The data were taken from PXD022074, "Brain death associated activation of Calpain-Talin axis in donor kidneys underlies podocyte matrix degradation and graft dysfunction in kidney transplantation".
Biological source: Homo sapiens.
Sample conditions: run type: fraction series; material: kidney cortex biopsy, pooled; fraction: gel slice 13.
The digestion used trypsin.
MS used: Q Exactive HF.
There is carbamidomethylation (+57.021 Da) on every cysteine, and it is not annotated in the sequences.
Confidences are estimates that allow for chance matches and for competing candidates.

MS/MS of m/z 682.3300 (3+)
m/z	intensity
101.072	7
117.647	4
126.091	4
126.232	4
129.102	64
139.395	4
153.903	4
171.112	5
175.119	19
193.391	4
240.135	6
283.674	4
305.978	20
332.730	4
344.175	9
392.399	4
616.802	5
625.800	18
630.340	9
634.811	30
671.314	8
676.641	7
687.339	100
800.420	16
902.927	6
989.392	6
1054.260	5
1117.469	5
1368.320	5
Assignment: unidentified
Precursor neutral mass: 2043.968 Da